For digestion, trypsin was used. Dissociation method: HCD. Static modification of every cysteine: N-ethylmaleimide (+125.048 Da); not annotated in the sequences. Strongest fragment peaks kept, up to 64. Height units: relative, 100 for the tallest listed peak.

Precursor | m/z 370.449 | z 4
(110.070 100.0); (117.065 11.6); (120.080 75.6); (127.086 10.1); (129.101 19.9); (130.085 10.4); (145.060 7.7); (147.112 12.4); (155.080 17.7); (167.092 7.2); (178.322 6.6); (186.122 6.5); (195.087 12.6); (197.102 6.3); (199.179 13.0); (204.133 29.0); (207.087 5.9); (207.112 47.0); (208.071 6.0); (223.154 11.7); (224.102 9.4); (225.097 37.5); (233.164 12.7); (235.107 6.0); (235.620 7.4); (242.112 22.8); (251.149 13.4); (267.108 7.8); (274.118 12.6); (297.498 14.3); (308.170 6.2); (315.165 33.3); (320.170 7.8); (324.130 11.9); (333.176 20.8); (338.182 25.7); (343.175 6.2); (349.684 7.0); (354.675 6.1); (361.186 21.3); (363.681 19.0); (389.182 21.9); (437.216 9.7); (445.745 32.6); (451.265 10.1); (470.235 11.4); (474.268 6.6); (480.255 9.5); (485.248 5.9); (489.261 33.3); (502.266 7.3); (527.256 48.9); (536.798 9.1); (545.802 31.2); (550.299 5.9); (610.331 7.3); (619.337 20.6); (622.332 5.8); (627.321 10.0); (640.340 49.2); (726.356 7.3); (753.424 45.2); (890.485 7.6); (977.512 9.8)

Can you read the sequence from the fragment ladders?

Precursor record: m/z 370.449 | charge 4+ | neutral mass 1477.767 Da.

Beginning at water plus a proton (19.018), read the y ions from the C-terminus:
y1 147.112: +128.094 = K
y2 204.133: +57.021 = G
y3 333.176: +129.043 = E
y4 470.235: +137.059 = H
y5 527.256: +57.021 = G
y6 640.340: +113.084 = L/I
y7 753.424: +113.084 = L/I
y8 890.485: +137.061 = H
y9 977.512: +87.027 = S
Spacing between the final y ion and MH+: 501.26 = a gap, left open

b ions: N-terminus first, starting mass one proton (1.007):
b2 155.080: +154.073 = maybe G + P; order not shown
b3 242.112: +87.032 = S
b4 389.182: +147.070 = F
b5 502.266: +113.084 = L/I
b7 726.356: +224.090 = maybe H + S; order not shown

Result: <gap 154.073>SFLSHLLGHEGK, incomplete where a mass is shown. L stands for leucine or isoleucine, which have the same mass.

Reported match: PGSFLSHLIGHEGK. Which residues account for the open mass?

PG accounts for the 154.073 gap (calc. 154.074).
The peptide's calculated mass is 1477.768 Da.

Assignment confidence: almost certain
Fragment matches:
110.070 → imm. H
117.065 → int GS-CO
120.080 → imm. F
127.086 → a2
129.101 → y1-H2O
130.085 → y1-NH3
145.060 → int GS
147.112 → y1
155.080 → b2
167.092 → y3^2
186.122 → y2-H2O
195.087 → int GH
197.102 → int SH-CO
204.133 → y2
207.087 → int SH-H2O
207.112 → int SF-CO
223.154 → int HL-CO
224.102 → b3-H2O
225.097 → int SH
235.107 → int SF
235.620 → y4^2
242.112 → b3
251.149 → int HL
267.108 → int HE
297.498 → y8^3
308.170 → int IGH
315.165 → y3-H2O
320.170 → int LSH-H2O
324.130 → int GHE
333.176 → y3
338.182 → int LSH
354.675 → b7-H2O^2
361.186 → a4
363.681 → b7^2
389.182 → b4
437.216 → int IGHE
445.745 → y8^2
451.265 → int LSHL
470.235 → y4
474.268 → a5
480.255 → y9-H2O^2
485.248 → int FLSH
489.261 → y9^2
502.266 → b5
527.256 → y5
536.798 → y10-H2O^2
545.802 → y10^2
610.331 → y11-H2O^2
619.337 → y11^2
622.332 → y6-H2O
640.340 → y6
726.356 → b7
753.424 → y7
890.485 → y8
977.512 → y9